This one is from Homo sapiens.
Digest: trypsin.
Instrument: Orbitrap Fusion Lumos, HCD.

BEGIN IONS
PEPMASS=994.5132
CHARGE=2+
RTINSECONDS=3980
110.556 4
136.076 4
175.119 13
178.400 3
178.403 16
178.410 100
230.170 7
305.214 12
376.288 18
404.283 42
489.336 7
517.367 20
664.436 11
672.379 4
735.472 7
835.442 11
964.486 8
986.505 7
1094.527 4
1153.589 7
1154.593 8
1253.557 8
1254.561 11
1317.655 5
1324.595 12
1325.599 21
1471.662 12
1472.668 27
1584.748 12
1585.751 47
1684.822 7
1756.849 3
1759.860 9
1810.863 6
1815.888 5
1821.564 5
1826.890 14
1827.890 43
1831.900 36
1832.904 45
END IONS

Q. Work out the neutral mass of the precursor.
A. Applying (m/z − 1.00728) × 2 yields 1987.012 Da.

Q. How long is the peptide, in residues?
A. 14 residues in total.

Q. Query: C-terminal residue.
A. R, arginine.

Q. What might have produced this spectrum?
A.
#1 (+304.21)-VLFAC(+57.02)EEYAQNALR, confident

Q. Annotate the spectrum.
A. 136.076 [immonium Y]; 175.119 [y1]; 305.214 [intact tag]; 376.288 [a1]; 404.283 [b1]; 517.367 [b2]; 664.436 [b3]; 672.379 [y6]; 735.472 [b4]; 835.442 [y7]; 964.486 [y8]; 1153.589 [b7]; 1154.593 [b7 isotope]; 1253.557 [y10]; 1254.561 [y10 isotope]; 1324.595 [y11]; 1471.662 [y12]; 1584.748 [y13]

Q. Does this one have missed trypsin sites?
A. No missed cleavages.